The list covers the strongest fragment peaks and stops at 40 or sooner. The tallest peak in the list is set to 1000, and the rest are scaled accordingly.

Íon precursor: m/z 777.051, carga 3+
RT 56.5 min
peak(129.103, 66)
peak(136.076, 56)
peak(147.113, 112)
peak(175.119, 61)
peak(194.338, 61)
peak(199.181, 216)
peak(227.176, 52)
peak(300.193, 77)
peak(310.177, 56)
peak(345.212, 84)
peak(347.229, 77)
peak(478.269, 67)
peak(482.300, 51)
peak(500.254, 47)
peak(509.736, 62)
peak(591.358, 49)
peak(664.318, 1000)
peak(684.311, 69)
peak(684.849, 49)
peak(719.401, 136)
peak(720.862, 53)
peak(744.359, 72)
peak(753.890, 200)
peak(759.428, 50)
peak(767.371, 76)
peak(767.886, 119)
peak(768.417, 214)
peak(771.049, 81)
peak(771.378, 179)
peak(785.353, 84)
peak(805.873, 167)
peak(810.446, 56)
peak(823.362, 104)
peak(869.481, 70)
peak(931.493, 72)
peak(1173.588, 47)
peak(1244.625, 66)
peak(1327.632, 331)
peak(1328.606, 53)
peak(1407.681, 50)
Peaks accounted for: y1 = 175.12; y7 = 719.40; y9 = 931.49; y13++ = 753.89; b7 = 823.36; b13++ = 805.87; parent-H2O+++ = 771.05; parent-NH3+++ = 771.38; Imm-Y = 136.08
ID: GPFSRYDYQRQPDSGISSIR - possible
Observed mass: 2328.131 Da
Probably co-isolated: IIPGSRADFSEAYK/2 at m/z 777.40, with y1 = 147.11; b2 = 227.18; y2 = 310.18; y6 = 744.36; b8 = 810.45; b11 = 1173.59; b12 = 1244.63; y12 = 1327.63

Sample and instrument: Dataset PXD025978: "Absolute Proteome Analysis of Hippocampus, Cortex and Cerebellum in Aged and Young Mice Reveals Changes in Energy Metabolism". Species sampled: Mus musculus. enzyme=trypsin. Mass spectrometer Q Exactive HF, fragmentation HCD.